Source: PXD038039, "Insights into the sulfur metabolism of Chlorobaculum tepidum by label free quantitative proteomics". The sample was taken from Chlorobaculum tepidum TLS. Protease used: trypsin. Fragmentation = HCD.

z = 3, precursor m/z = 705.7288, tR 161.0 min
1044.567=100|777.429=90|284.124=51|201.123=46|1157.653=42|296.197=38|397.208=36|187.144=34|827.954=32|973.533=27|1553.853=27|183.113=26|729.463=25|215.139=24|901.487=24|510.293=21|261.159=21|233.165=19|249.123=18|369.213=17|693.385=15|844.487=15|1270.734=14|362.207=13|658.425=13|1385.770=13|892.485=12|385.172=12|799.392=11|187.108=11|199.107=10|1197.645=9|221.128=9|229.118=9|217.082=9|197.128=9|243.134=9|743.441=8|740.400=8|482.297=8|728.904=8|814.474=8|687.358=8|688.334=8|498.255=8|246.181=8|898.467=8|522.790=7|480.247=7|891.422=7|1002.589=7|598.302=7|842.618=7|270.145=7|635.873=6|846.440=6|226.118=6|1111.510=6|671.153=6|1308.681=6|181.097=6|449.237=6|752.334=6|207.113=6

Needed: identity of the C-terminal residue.
Lysine (K).

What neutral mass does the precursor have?
It comes to 2114.165 Da, via (m/z − 1.00728) × 3.

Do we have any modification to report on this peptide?
Nope.

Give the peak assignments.
y2 +VK	246.181
y6	658.425
y7 +A	729.463
y8 +D	844.487
y9 +E	973.533
y10 +A	1044.567
y10 2+	522.790
y11 +I	1157.653
y12 +L	1270.734
y12 2+	635.873
y13 +D	1385.770
y13 2+	693.385
y14 2+ +A	728.904
y15 +P	1553.853
y15 2+	777.429
y16 2+ +T	827.954
y17 2+ +F	901.487
b2 +VT	201.123
y17-H2O 2+	892.485
b2-H2O	183.113
b3-H2O	296.197
int(TP-H2O)	181.097
int(TI-CO)	187.144
int(TI-H2O)	197.128
int(TP)	199.107
int(TI)	215.139
int(FT-CO)	221.128
int(DL)	229.118
int(IF-CO)	233.165
int(FT)	249.123
int(IF)	261.159
int(TPA)	270.145
int(PAD)	284.124
int(TIF)	362.207
int(TPAD)	385.172
int(PADL)	397.208
int(PADLI)	510.293

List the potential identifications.
VTIFTPADLIAEDAGKNIVK
Match probability: 0.99
Could also be: none close

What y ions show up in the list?
y2, y6, y7, y8, y9, y10, y11, y12, y13, y14, y15, y16 and y17.

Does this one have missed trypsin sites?
The missed-cleavage count is 1, with no cut after K16.